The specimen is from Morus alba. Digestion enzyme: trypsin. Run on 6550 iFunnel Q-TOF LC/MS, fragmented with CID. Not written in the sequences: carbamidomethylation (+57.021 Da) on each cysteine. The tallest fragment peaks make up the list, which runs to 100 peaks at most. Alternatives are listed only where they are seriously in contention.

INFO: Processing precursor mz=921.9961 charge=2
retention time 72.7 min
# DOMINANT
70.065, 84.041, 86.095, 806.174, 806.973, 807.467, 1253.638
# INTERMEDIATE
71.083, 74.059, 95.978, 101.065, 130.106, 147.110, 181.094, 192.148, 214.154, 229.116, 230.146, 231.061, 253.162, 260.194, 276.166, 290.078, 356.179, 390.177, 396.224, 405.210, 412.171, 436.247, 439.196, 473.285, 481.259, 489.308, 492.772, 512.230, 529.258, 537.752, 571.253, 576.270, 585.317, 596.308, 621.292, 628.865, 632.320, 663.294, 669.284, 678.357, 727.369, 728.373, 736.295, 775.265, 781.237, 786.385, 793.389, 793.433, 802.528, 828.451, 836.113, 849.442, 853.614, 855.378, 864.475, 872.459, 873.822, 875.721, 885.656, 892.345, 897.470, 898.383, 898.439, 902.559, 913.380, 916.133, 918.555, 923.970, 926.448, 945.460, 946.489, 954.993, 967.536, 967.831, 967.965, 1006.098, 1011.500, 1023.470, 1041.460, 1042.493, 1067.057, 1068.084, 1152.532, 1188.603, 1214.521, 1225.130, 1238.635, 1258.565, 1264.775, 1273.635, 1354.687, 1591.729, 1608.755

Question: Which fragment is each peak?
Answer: y14^2 isotope = 807.47 | immonium L/I = 86.10 | immonium P = 70.07 | y14^2 = 806.97 | y15^2 = 864.48 | b8 = 926.45 | y2 = 260.19 | y1 = 147.11 | immonium T = 74.06 | y4 = 489.31 | b12 = 1354.69 | b13^2 = 728.37 | b7-18 = 793.43 | b11^2 = 621.29 | b9-18 = 1023.47 | b2 = 231.06 | b5-17 = 596.31

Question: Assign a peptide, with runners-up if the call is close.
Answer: DDLRLPTDDSLLTQIK
Reliability: very strong

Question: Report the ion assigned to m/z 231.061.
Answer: m/z 231.061, ion b2, the first 2 residues (DD), charge 1+.